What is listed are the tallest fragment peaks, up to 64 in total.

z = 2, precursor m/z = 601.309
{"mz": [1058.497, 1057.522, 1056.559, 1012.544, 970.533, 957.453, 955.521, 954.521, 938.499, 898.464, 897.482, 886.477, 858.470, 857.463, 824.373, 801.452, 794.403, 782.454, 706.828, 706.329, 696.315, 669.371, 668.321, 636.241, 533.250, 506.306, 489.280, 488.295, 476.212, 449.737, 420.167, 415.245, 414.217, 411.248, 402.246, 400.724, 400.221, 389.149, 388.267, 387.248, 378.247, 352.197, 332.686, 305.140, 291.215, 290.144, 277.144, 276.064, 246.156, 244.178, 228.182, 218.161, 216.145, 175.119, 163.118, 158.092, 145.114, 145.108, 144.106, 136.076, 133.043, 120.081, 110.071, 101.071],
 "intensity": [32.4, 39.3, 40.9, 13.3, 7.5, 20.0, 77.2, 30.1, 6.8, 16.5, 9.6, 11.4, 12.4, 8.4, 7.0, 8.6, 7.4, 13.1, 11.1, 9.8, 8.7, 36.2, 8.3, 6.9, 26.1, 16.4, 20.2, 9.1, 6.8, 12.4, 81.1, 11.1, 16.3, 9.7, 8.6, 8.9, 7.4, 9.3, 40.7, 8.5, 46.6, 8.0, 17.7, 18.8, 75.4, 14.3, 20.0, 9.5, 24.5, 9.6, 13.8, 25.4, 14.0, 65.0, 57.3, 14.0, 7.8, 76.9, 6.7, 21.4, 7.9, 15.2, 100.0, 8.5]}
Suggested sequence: (itraq4)-C(cam)DIYQSK(itraq4)
How sure: 0.99
Modified residues: an iTRAQ 4-plex tag on the N-terminus, carbamidomethylation on C1 and an iTRAQ 4-plex tag on K7
Intensity explained: 36%
Protein: Angiotensin-converting enzyme (Ace, P09470)
Protein positions: 1160-1166
Organism: Mus musculus
Residues the ladder does not order: none
What each peak is: 291.215 = y1; 378.247 = y2; 506.306 = y3; 669.371 = y4; 782.454 = y5; 897.482 = y6; 305.140 = b1; 420.167 = b2; 533.250 = b3; 696.315 = b4; 824.373 = b5; 488.295 = y3-H2O; 489.280 = y3-NH3; 277.144 = a1; 668.321 = a4; 101.071 = imm(Q); 133.043 = imm(C(cam)); 136.076 = imm(Y); 145.108 = tag ion

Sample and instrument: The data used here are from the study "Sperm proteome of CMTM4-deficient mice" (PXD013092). The sample was taken from Mus musculus. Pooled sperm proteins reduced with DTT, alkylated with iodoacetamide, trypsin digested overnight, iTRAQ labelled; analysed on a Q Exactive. Protease used: trypsin. Data were collected on Q Exactive.